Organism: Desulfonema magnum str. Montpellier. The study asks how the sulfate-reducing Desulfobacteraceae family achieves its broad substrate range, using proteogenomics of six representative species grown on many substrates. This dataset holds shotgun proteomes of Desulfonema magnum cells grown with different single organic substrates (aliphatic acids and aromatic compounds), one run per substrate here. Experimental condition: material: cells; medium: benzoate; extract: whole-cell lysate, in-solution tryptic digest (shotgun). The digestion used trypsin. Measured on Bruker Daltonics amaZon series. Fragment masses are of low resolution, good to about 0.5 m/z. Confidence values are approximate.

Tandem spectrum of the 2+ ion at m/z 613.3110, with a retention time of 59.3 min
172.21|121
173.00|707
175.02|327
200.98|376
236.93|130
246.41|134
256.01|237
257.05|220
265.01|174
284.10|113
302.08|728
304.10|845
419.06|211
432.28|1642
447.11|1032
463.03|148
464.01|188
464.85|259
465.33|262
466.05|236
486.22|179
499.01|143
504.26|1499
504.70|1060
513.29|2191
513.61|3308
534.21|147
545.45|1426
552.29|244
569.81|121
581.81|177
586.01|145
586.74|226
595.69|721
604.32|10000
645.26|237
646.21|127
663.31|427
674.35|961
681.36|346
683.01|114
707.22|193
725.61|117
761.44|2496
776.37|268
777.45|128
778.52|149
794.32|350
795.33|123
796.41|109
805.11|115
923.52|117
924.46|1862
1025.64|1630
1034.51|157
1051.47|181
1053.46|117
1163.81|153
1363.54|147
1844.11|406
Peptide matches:
1. SLTYSEIQER (confident)
PTMs: none
Chemical formula: C52H84N14O20
Calculated monoisotopic mass: 1224.5986 Da
Mass error: +7.2 ppm
From protein: Benzoate-CoA ligase (bclA, A0A975BKL5)
Residues: 38-47
Species: Desulfonema magnum
Order not fixed by the main ion series: S1-L2
Fragment assignments:
172.21|121 ?
173.00|707 a2
175.02|327 y1
200.98|376 b2
236.93|130 ?
246.41|134 ?
256.01|237 ?
257.05|220 ?
265.01|174 ?
284.10|113 ?
302.08|728 b3
304.10|845 y2
419.06|211 ?
432.28|1642 y3
447.11|1032 b4-H2O
463.03|148 ?
464.01|188 ?
464.85|259 ?
465.33|262 b4
466.05|236 ?
486.22|179 ?
499.01|143 ?
504.26|1499 y8-H2O++
504.70|1060 ?
513.29|2191 ?
513.61|3308 y8++
534.21|147 ?
545.45|1426 y4
552.29|244 b5
569.81|121 ?
581.81|177 ?
586.01|145 ?
586.74|226 ?
595.69|721 ?
604.32|10000 prec-H2O++
645.26|237 ?
646.21|127 ?
663.31|427 b6-H2O
674.35|961 y5
681.36|346 b6
683.01|114 ?
707.22|193 ?
725.61|117 ?
761.44|2496 y6
776.37|268 b7-H2O
777.45|128 b7-H2O 13C
778.52|149 ?
794.32|350 b7
795.33|123 b7 13C
796.41|109 ?
805.11|115 ?
923.52|117 ?
924.46|1862 y7
1025.64|1630 y8
1034.51|157 ?
1051.47|181 b9
1053.46|117 ?
1163.81|153 ?
1363.54|147 ?
1844.11|406 ?